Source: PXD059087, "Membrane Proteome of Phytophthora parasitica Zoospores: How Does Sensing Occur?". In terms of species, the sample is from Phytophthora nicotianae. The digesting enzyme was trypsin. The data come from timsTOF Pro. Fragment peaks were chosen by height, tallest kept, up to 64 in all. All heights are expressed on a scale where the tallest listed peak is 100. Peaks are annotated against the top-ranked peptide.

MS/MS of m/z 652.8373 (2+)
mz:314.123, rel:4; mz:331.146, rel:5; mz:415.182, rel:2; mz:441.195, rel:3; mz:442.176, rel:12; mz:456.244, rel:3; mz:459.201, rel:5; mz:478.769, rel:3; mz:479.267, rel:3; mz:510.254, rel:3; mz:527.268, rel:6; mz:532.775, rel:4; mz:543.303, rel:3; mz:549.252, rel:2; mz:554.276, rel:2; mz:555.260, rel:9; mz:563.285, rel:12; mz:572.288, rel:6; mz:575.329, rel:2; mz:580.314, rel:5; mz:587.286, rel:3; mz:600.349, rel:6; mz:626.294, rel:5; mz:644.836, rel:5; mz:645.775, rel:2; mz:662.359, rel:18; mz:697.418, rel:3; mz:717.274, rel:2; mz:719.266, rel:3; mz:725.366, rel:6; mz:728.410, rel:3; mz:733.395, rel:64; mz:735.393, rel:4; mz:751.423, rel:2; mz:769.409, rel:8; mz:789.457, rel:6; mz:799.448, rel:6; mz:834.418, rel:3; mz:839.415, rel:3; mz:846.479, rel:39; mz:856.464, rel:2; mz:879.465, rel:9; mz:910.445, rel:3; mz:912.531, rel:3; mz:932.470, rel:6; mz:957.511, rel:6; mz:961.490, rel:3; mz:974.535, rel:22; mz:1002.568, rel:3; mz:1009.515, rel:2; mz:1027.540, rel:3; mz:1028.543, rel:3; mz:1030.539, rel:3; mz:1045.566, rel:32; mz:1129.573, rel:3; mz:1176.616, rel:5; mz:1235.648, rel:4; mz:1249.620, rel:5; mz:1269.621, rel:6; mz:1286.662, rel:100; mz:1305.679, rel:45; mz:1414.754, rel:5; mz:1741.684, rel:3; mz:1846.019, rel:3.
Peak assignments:
563.285 y5
662.359 y6 +V
733.395 y7 +A
846.479 y8 +I
974.535 y9 +Q
1045.566 y10 +A
1176.616 y11 +M
331.146 b3 +QMA
459.201 b4 +Q
572.288 b5 +I
1027.540 b10
957.511 y9-NH3
478.769 y9-H2O++
1028.543 y10-NH3
314.123 b3-NH3
441.195 b4-H2O
442.176 b4-NH3
554.276 b5-H2O
555.260 b5-NH3
626.294 b6-NH3
725.366 b7-NH3
839.415 b8-H2O
910.445 b9-H2O
1009.515 b10-H2O
Sequence: QMAQIAVDAVMK, 0.99
Modified residues: none
Elemental formula: C55H97N15O17S2
Theoretical neutral mass: 1303.6628 Da
Precursor error: -2.1 ppm
Matched intensity: 48%
Observed mass: 1303.660 Da
Residues the ladder does not order: D8-V10, M11-K12